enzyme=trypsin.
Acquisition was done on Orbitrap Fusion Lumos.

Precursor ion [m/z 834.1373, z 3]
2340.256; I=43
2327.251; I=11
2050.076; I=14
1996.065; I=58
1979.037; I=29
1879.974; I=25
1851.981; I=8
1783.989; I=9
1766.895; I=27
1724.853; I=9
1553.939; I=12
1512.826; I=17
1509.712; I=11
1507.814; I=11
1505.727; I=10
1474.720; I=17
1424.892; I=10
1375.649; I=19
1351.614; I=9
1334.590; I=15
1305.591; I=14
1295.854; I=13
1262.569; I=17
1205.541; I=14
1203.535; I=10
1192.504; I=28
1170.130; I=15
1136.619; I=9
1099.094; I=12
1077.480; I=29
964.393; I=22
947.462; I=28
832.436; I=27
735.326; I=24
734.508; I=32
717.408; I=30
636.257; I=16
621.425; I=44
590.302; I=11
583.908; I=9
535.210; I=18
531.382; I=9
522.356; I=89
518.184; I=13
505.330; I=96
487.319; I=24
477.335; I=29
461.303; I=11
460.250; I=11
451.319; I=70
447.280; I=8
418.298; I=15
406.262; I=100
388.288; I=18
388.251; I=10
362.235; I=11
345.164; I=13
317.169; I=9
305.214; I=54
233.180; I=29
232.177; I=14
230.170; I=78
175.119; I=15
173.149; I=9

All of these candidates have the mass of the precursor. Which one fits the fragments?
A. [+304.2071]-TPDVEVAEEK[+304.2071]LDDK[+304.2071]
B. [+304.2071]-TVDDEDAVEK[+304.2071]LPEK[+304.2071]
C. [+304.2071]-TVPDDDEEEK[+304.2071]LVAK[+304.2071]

C

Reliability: 99%
Assignments: 305.214 [intact tag]; 406.262 [b_1]; 451.319 [y_1]; 477.335 [a_2]; 487.319 [b_2-H2O]; 505.330 [b_2]; 522.356 [y_2]; 583.908 [y_5++]; 621.425 [y_3]; 717.408 [b_4]; 734.508 [y_4]; 832.436 [b_5]; 947.462 [b_6]; 1205.541 [b_8]; 1295.854 [y_6]; 1334.590 [b_9]; 1424.892 [y_7]; 1553.939 [y_8]; 1766.895 [b_10]; 1783.989 [y_10]; 1851.981 [a_11]; 1879.974 [b_11]; 1979.037 [b_12]; 1996.065 [y_12]; 2050.076 [b_13]